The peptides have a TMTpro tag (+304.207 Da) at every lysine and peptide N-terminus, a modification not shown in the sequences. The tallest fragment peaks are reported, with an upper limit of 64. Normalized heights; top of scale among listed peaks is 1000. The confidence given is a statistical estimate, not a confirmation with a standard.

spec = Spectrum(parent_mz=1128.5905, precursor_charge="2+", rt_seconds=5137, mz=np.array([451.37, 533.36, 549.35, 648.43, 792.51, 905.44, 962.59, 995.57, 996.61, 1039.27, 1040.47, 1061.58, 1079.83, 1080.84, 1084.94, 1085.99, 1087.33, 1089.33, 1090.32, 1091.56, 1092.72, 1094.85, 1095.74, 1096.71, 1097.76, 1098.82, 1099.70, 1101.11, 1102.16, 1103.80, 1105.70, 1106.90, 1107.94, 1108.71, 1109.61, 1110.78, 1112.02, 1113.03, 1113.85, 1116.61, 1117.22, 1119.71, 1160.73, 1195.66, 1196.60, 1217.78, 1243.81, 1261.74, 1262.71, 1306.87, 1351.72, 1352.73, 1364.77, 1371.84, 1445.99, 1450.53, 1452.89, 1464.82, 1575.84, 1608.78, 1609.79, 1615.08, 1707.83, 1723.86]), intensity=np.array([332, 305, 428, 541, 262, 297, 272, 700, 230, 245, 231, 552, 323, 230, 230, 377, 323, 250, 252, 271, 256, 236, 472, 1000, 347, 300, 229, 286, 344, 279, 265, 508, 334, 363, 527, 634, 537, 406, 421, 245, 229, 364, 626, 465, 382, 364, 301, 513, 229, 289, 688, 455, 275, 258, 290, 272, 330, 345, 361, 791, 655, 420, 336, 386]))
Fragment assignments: 533.36 (b2), 549.35 (y4), 648.43 (b3), 792.51 (b5), 905.44 (b6), 962.59 (b7), 995.57 (y8), 996.61 (y8 isotope), 1061.58 (b8), 1096.71 (y9), 1097.76 (y9 isotope), 1119.71 (prec-18(2+)), 1160.73 (b9), 1195.66 (y10), 1196.60 (y10 isotope), 1261.74 (b10), 1262.71 (b10 isotope), 1351.72 (y12), 1352.73 (y12 isotope), 1464.82 (y13), 1608.78 (y15), 1609.79 (y15 isotope), 1707.83 (b14), 1723.86 (y16)
Ranking:
  LDDGSIGVVTPYADQVFR | 99%
Molecular formula: C95[13C]7H159N23[15N]2O32; Precursor error: -4.2 ppm; Bond coverage: 9 of 17; Protein match: Probable helicase with zinc finger domain (HELZ, P42694); Protein's organism: Homo sapiens

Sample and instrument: The sample was sourced from Homo sapiens. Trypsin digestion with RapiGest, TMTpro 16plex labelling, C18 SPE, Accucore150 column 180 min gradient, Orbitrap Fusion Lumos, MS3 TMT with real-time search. Experimental condition: strain: HEK293T; material: cultured cells; extract: AHA-labelled newly synthesized proteins, streptavidin enrichment. Peptides were produced with trypsin as the protease. MS2 spectra: CID, acquired on Orbitrap Fusion Lumos. MS2 resolution: low (0.5 m/z tolerance).